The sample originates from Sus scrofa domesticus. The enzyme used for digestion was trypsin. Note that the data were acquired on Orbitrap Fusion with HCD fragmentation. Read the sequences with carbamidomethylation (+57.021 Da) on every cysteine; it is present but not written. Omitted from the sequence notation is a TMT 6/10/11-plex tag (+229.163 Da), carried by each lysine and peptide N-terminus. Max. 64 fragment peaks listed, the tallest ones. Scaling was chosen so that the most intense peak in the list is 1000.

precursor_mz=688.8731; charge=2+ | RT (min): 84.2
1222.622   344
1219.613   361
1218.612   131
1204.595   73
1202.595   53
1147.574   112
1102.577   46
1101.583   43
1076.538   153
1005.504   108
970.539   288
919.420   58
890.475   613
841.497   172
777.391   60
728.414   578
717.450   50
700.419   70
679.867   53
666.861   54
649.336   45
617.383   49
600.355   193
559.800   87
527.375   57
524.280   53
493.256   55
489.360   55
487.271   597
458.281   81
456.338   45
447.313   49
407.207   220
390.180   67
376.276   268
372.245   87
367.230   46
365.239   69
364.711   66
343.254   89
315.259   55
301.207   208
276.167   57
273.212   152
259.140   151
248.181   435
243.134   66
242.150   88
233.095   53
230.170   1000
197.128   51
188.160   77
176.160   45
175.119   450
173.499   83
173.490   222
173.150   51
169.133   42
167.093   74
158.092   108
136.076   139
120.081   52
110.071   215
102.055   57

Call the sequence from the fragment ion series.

Precursor m/z 688.8731, charge 2+, neutral mass 1375.732 Da.

Here is the y series, read from the C-terminus and starting from water plus a proton (19.018):
y1 175.119: +156.101 = R
y2 276.167: +101.048 = T
y3 407.207: +131.040 = M
y5 649.336: +242.129 = maybe E + L/I; order not shown
y6 777.391: +128.055 = Q
y7 890.475: +113.084 = L/I
y8 1005.504: +115.029 = D
y9 1076.538: +71.034 = A
Delta mass, final y ion to intact peptide (MH+): 300.20 = A with the terminal +229.16

Series: b; read from: N-terminus; start: a proton (1.007):
b1 301.207: +300.200 = A with the terminal +229.16
b2 372.245: +71.038 = A
b3 487.271: +115.026 = D
b4 600.355: +113.084 = L/I
b5 728.414: +128.059 = Q
b6 841.497: +113.083 = L/I
b7 970.539: +129.042 = E
b8 1101.583: +131.044 = M
From the last b ion up to MH+ less water: 257.15 = maybe R + T; order not shown

Record: peptide AADLQLEMTR, matched; mass 1375.733 Da, calculated. The masses do not tell L from I, so that choice is not read from the ladders.

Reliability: confident
Peak assignments:
175.119,y1
276.167,y2
407.207,y3
649.336,y5
777.391,y6
890.475,y7
1005.504,y8
1076.538,y9
301.207,b1
372.245,b2
487.271,b3
600.355,b4
728.414,b5
841.497,b6
970.539,b7
1101.583,b8
158.092,y1-NH3
259.140,y2-NH3
390.180,y3-NH3
273.212,a1
700.419,a5
679.867,precursor-H2O(2+)
233.095,int MT
242.150,int LQ
243.134,int LE
102.055,Imm-E
230.170,cleaved tag
1102.577,b8 13C